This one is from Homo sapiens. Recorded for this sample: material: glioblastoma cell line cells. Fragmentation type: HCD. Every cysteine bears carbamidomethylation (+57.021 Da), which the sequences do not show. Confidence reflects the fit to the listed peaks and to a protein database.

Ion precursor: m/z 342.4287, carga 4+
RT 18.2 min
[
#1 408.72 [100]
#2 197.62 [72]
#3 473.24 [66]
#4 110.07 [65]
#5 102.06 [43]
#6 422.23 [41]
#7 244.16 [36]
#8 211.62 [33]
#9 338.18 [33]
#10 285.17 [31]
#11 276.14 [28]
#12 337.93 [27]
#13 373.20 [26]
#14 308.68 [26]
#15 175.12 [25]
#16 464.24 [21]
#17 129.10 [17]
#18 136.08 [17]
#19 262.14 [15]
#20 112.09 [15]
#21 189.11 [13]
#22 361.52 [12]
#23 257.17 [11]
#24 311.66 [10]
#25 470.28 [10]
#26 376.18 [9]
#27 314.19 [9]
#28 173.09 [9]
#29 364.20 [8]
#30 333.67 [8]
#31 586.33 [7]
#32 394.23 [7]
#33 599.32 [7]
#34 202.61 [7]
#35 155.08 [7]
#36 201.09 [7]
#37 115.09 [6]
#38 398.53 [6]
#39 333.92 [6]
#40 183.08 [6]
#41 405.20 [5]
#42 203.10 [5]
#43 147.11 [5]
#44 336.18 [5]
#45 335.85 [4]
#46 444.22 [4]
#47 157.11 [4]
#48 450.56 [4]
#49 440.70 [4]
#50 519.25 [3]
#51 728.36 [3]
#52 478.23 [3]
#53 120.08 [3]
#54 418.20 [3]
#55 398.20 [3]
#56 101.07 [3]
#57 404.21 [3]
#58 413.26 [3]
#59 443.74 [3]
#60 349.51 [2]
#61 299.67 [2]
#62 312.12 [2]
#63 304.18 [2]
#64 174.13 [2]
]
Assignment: RQHEAEEGVRR
Reliability: 0.99
Modifications: none | Precursor error: -0.3 ppm | Order not fixed by the main ion series: G8-R10
Fragment assignments:
101.07: Q immonium
102.06: E immonium
110.07: H immonium
112.09: R-NH3 immonium
157.11: y1-H2O
173.09: EA-CO internal
175.12: y1
183.08: EA-H2O internal
201.09: EA internal
202.61: b3-H2O^2+
203.10: b3-NH3^2+
211.62: b3^2+
244.16: y4^2+
257.17: a2
276.14: b4^2+
285.17: b2
299.67: y5-H2O^2+
308.68: y5^2+
311.66: b5^2+
314.19: y2-NH3
337.93: precursor-H2O^4+
338.18: precursor-NH3^4+
361.52: y9^3+
364.20: y6-H2O^2+
373.20: y6^2+
376.18: b6^2+
394.23: a3
398.20: b10^3+
404.21: y10^3+
405.20: b3-NH3
408.72: y7^2+
413.26: y3-NH3
422.23: b3
440.70: b7^2+
464.24: y8-H2O^2+
470.28: y4-NH3
473.24: y8^2+
599.32: y5-NH3
728.36: y6-NH3